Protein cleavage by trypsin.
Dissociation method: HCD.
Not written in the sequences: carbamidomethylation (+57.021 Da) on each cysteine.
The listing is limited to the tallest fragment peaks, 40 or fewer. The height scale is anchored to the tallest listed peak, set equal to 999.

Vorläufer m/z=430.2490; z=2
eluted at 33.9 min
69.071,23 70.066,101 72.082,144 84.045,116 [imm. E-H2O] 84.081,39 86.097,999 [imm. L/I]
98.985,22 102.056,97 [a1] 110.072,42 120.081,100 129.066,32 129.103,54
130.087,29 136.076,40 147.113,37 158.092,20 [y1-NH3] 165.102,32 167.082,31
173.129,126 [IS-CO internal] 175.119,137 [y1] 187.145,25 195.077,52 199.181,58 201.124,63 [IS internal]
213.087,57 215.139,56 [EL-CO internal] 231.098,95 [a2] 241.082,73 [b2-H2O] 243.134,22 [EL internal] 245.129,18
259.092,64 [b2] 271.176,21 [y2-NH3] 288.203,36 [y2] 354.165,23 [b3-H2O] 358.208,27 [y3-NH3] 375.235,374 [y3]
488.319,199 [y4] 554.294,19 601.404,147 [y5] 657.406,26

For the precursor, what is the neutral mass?
The neutral mass is 858.483 Da, from (m/z − 1.00728) × 2.

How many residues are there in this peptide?
7 residues long.

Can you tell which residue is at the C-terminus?
Residue: arginine (R).

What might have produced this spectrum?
{"EELISIR": "secure, 98%"}

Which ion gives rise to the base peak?
m/z 86.097 corresponds to imm. L/I, i.e. the immonium ion of leucine or isoleucine.

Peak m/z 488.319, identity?
The signal at m/z 488.319 corresponds to y4, namely the last 4 residues (ISIR), charge 1+.

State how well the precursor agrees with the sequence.
Theory gives m/z 430.2478; the error is then +2.7 ppm.

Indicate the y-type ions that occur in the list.
y1, y2, y3, y4 and y5.